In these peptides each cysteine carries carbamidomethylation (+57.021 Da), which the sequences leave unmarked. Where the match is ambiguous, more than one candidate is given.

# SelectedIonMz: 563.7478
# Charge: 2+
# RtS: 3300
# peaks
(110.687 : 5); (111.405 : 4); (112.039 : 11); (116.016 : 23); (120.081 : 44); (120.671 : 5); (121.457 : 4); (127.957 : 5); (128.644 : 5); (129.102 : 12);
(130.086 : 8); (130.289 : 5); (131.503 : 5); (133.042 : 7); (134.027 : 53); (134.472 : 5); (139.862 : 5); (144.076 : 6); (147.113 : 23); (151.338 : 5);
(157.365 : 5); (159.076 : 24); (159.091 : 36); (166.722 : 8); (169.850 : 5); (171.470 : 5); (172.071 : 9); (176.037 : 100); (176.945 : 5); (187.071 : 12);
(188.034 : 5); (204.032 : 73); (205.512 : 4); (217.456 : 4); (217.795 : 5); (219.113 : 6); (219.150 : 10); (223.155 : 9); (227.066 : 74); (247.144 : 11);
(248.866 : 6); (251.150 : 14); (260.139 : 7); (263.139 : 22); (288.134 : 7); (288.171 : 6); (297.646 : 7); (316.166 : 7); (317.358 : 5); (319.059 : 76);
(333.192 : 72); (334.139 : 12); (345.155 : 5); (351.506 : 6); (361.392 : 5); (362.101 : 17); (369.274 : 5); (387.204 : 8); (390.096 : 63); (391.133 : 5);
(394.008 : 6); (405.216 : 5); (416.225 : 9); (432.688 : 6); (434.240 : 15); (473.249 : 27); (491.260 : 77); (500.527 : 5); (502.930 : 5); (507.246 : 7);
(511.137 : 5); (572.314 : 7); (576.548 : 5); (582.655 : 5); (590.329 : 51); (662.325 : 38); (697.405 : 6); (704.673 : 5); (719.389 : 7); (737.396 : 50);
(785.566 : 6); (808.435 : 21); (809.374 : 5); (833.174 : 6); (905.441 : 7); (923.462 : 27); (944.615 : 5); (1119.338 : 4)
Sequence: [Carbamyl]-CDAFVGTWK
Confidence: strong
Molecular formula: C50H71N13O15S
Calculated monoisotopic mass: 1125.4913 Da
Matched intensity: 37%
Backbone bonds with an ion: 8 of 8
Observed mass: 1125.481 Da
Fragment annotation:
ion	m/z
y4+	491.260
y2+	333.192
y5+	590.329
y6+	737.396
F immonium	120.081
W immonium	159.091
y8+	923.462
y4-H2O+	473.249
y1+	147.113
y7+	808.435
y3+	434.240
internal DAF	334.139
y1-H2O+	129.102
y3-H2O+	416.225
y1-NH3+	130.086
y6-H2O+	719.389
C(cam) immonium	133.042
y5-H2O+	572.314
y2-NH3+	316.166
internal GTW	345.155
internal FVGT	405.216

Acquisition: Species of origin: Homo sapiens. Sample details: clinical group: histologically normal; time: adult; material: heart; extract: basic reversed-phase peptide fractionation; method: basic reversed-phase fractionation, LTQ Orbitrap Velos; fraction: 02. The proteins were cleaved with trypsin. Peptide fragmentation: HCD.